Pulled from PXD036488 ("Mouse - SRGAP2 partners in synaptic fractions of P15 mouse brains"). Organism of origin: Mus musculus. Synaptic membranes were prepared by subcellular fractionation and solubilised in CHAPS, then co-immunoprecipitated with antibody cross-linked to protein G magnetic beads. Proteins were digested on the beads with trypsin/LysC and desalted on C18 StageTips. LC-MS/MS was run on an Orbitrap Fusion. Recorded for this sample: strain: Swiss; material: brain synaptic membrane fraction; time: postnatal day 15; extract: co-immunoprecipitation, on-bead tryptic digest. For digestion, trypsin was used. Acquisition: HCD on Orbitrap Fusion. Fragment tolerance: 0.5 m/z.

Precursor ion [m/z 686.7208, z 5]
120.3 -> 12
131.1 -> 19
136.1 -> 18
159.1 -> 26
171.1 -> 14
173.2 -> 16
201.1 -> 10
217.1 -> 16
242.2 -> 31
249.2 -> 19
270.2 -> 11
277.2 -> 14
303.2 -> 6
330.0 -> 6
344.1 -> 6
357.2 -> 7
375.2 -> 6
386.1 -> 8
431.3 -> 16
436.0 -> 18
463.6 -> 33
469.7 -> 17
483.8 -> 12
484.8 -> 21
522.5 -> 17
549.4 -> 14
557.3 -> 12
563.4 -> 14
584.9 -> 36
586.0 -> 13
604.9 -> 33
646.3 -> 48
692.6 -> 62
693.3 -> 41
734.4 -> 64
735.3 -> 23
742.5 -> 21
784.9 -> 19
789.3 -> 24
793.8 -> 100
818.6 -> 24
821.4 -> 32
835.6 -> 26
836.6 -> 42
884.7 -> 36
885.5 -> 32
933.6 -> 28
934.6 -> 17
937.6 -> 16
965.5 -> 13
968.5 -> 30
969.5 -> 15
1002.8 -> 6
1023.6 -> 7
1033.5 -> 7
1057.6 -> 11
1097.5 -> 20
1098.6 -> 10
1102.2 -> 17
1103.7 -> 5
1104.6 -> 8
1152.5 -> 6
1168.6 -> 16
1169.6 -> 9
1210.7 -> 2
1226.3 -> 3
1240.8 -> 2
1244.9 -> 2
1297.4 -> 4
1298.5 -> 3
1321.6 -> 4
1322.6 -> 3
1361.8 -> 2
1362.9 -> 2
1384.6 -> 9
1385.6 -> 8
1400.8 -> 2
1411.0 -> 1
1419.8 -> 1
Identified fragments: 303.2 y2, 563.4 y4, 821.4 y6, 968.5 y7, 484.8 y7++, 1097.5 y8, 549.4 y8++, 1168.6 y9, 584.9 y9++, 1384.6 y11, 693.3 y11++, 742.5 y12++, 836.6 y14++, 884.7 y15++, 933.6 y16++, 793.8 y21+++, 1057.6 y28+++, 159.1 b2, 357.2 b4, 386.1 b7++, 604.9 b11++, 734.4 b14++, 522.5 b15+++, 1023.6 b20++, 242.2 b3-H2O, 131.1 a2, 136.1 imm(Y), 969.5 y7 13C, 1098.6 y8 13C, 1169.6 y9 13C, 1385.6 y11 13C
Call: ASTPYNHHGSRDSGPPPSTVSEAEFEEIM(ox)KR (99%)
Modifications: oxidation on M29 | Calculated mass: 3428.5691 Da | Mass error: -0.4 ppm | Cleavages seen: 18 of 30 | From protein: Cleavage and polyadenylation specificity factor subunit 7 (Cpsf7, Q8BTV2) | Position in protein: 313-343 | Observed mass: 3428.568 Da | Residues whose order the peaks leave open: A1-S2, Y5-H7, H8-S10, D12-G14, S18-T19, S21-E22, I28-M29, K30-R31